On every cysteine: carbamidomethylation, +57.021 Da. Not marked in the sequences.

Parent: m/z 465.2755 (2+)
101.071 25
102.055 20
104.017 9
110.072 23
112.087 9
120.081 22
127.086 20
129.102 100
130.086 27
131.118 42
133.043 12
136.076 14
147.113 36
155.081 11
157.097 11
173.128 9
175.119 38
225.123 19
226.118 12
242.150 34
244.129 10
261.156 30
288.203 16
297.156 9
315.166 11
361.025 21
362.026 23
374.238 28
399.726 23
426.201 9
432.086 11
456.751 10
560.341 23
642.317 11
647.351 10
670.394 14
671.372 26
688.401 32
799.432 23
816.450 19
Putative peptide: IQQSVLNK (confident, 99%)
Mods: none; Theoretical neutral mass: 928.5342 Da; Precursor mass error: +2.4 ppm; Bonds covered: 6 of 7; Source protein: Cilia- and flagella-associated protein 58 (CFAP58, Q5T655); Location: 633-640; Species: Homo sapiens
Explained peaks: y1-H2O at 129.10; y1 at 147.11; b2 at 242.15; y6 at 688.40; y2 at 261.16; y3 at 374.24; y1-NH3 at 130.09; y6-NH3 at 671.37; imm. Q at 101.07; y5 at 560.34; y7-NH3 at 799.43; y7-H2O++ at 399.73; y7 at 816.45; b2-NH3 at 225.12; y6-H2O at 670.39; internal-QSV at 315.17; y2-NH3 at 244.13; internal-QSV-H2O at 297.16

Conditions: Source species: Homo sapiens. The sample: material: ejaculated spermatozoa. The enzyme used for digestion was trypsin. Precursor fragmentation: HCD.